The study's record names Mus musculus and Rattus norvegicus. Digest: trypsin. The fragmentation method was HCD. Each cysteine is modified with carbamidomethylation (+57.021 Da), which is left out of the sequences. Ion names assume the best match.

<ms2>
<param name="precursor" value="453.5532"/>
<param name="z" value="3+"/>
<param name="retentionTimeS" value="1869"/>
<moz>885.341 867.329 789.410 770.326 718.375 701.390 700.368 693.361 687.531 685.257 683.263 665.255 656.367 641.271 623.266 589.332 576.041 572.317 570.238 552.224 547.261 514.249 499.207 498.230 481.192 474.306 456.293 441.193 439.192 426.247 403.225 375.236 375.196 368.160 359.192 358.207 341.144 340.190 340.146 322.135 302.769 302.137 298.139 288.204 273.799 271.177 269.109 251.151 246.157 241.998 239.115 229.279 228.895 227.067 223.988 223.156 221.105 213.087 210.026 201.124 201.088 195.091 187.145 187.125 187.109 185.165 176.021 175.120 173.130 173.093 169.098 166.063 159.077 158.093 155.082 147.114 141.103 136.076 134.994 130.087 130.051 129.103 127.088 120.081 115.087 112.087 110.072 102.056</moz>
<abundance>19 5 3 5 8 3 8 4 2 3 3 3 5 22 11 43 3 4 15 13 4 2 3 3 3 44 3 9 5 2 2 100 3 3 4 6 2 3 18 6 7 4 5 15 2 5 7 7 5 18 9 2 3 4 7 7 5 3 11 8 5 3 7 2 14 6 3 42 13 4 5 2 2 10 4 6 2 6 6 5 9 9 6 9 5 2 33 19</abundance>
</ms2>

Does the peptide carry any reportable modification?
No reportable modification.

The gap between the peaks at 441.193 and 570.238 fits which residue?
Measured gap 129.045 versus residue mass 129.043: a match to glutamate (E).

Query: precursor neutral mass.
1357.638 Da, from (m/z − 1.00728) × 3.

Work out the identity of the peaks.
mz,ion
175.120,y1
288.204,y2
375.236,y3
474.306,y4
589.332,y5
718.375,y6
789.410,y7
340.146,b3
441.193,b4
570.238,b5
641.271,b6
885.341,b8
158.093,y1-17
271.177,y2-17
358.207,y3-17
456.293,y4-18
700.368,y6-18
322.135,b3-18
552.224,b5-18
623.266,b6-18
867.329,b8-18
169.098,internal VS-18
173.093,internal EA-28
173.130,internal SL-28
187.109,internal VS
201.088,internal EA
201.124,internal SL
221.105,internal HT-18
239.115,internal HT
269.109,internal MH
302.137,internal TEA
368.160,internal HTE
439.192,internal HTEA
102.056,imm(E)
110.072,imm(H)
112.087,imm(R-17)

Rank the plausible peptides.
{"AMHTEAEDVSLR": "secure"}

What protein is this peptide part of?
Neurexin-2 (Nrxn2, E9Q7X7, Mus musculus), residues 748 to 759; number of other genes with the same peptide: 3.